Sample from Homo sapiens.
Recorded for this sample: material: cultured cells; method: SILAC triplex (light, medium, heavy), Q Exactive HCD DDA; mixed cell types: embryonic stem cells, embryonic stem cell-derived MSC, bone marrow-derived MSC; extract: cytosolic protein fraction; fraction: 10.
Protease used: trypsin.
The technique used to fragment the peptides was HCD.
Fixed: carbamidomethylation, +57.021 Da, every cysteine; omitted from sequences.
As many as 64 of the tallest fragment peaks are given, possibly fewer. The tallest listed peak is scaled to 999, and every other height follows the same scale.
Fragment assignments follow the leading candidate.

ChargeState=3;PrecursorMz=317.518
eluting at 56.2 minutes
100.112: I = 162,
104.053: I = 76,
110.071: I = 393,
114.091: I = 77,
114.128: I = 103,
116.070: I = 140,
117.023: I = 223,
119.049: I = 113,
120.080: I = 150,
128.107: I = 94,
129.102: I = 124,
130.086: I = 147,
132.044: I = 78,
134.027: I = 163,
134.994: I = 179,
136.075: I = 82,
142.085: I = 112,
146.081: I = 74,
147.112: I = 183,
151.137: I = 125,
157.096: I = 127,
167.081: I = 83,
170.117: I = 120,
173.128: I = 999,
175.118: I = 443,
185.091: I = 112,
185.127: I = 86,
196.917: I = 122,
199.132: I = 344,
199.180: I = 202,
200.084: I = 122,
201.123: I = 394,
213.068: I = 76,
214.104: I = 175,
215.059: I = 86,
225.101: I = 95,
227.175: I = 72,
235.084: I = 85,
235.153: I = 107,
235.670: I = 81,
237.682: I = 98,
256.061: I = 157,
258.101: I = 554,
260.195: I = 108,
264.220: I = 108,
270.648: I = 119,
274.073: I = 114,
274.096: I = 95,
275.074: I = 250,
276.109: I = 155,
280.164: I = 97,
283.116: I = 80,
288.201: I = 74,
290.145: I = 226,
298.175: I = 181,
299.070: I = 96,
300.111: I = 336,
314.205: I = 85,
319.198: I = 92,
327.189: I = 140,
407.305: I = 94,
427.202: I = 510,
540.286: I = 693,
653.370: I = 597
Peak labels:
175.118 y1+ +R
290.145 y2+ +D
427.202 y3+ +H
214.104 y3++
540.286 y4+ +I
270.648 y4++
653.370 y5+ +L
327.189 y5++
201.123 b2+ +VT
298.175 b3+ +P
280.164 b3-H2O+
173.128 a2+
199.180 internal LI-CO
227.175 internal LI
110.071 immonium H
Possible sequences:
1. VTPLIHDR 0.99
PTMs: none
Protein match: Coagulation factor VIII (F8, P00451)
Residues: 1061-1068
Residues whose order the peaks leave open: V1-T2